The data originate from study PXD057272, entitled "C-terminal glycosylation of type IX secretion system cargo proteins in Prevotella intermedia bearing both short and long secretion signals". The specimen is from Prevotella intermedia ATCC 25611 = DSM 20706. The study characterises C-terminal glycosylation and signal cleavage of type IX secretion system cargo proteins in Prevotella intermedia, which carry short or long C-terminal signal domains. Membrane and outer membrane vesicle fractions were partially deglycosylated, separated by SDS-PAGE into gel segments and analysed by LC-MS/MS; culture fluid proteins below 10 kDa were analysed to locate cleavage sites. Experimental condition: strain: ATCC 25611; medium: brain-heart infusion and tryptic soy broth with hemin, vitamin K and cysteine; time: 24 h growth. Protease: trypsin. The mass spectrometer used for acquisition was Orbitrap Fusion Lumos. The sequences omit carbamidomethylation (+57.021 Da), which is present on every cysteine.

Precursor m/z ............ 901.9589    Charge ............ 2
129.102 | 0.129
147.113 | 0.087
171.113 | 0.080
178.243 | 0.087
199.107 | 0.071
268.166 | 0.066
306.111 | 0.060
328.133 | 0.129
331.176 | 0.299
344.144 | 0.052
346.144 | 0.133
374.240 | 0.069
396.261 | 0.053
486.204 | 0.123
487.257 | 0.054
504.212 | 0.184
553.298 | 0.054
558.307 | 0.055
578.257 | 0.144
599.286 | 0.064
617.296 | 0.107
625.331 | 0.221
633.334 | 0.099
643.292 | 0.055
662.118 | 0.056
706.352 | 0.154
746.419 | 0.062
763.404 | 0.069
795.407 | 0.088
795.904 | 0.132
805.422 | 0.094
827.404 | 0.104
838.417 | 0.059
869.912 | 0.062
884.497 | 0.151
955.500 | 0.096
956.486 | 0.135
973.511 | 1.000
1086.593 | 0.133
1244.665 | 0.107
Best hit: GGVPTM[Oxidation]SAIPAVKNDW[Oxidation]K [leaning]
Precursor neutral mass: 1801.903 Da
Matched peaks:
129.102 | 0.129 y1-18
147.113 | 0.087 y1
171.113 | 0.080 int AV
178.243 | 0.087 none
199.107 | 0.071 int PT
268.166 | 0.066 int PAV
306.111 | 0.060 int M[Oxidation]SA
328.133 | 0.129 int PTM[Oxidation]-18
331.176 | 0.299 y2-18
344.144 | 0.052 none
346.144 | 0.133 int PTM[Oxidation]
374.240 | 0.069 none
396.261 | 0.053 int PAVK
486.204 | 0.123 none
487.257 | 0.054 y8(2+)
504.212 | 0.184 int PTM[Oxidation]SA
553.298 | 0.054 none
558.307 | 0.055 none
578.257 | 0.144 y4
599.286 | 0.064 none
617.296 | 0.107 int PTM[Oxidation]SAI
625.331 | 0.221 int PAVKND
633.334 | 0.099 none
643.292 | 0.055 none
662.118 | 0.056 none
706.352 | 0.154 y5
746.419 | 0.062 none
763.404 | 0.069 y14-64(2+)
795.407 | 0.088 y14(2+)
795.904 | 0.132 y14(2+) isotope
805.422 | 0.094 y6
827.404 | 0.104 none
838.417 | 0.059 none
869.912 | 0.062 none
884.497 | 0.151 none
955.500 | 0.096 y8-18
956.486 | 0.135 y8-17
973.511 | 1.000 y8
1086.593 | 0.133 y9
1244.665 | 0.107 y11